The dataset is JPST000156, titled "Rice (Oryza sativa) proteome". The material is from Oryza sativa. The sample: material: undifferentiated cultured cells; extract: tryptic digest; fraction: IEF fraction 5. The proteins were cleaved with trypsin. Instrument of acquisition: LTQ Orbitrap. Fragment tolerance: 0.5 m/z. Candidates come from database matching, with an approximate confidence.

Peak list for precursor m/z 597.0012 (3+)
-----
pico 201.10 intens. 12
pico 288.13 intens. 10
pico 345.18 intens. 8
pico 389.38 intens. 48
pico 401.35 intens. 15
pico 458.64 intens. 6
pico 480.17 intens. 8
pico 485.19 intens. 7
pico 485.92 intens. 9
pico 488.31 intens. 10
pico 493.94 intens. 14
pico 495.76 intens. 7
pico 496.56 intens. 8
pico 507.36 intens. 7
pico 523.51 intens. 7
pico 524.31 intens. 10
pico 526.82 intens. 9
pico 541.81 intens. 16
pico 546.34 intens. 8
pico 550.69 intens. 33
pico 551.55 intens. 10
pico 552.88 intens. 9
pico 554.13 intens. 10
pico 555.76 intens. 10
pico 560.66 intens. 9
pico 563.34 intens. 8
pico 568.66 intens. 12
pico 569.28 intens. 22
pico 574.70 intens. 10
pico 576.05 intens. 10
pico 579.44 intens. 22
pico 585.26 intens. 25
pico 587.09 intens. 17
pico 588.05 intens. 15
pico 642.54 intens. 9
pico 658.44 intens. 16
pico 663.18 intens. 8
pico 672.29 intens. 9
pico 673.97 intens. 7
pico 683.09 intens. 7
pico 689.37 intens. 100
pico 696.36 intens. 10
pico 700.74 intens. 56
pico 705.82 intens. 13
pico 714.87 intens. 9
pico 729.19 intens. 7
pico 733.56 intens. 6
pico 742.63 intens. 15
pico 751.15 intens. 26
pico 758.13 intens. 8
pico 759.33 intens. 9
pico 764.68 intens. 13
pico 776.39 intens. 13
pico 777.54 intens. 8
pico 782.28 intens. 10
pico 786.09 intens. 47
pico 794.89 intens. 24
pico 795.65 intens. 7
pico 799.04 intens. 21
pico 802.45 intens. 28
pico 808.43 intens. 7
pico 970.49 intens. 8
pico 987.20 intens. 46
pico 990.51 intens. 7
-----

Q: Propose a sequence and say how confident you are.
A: TVC(cam)ILSANGAISNVTLR
Posterior probability: 99%

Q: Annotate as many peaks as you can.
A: 288.13 -> y2; 389.38 -> y3; 488.31 -> y4; 689.37 -> y6; 345.18 -> y6++; 802.45 -> y7; 658.44 -> y13++; 714.87 -> y14++; 794.89 -> y15++; 201.10 -> b2; 458.64 -> b9++; 987.20 -> b10; 550.69 -> b11++; 700.74 -> b14++; 672.29 -> y6-NH3; 786.09 -> y15-H2O++; 569.28 -> b5-H2O; 485.19 -> b10-H2O++; 541.81 -> b11-H2O++; 642.54 -> b13-H2O++; 799.04 -> b16-H2O++; 585.26 -> y5-NH3 or b12-H2O++

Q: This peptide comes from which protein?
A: AT-hook motif nuclear-localized protein (LOC_Os10g42230, Q9AYM0), residues 215 to 231 (other genes whose proteins hold it: 2).

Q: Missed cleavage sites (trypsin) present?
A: Missed cleavages: none.

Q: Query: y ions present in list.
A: y2, y3, y4, y6, y7, y13, y14 and y15.

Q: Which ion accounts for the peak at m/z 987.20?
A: The peak at m/z 987.20 is assigned to b10, which represents the first 10 residues (TVCILSANGA), charge 1+.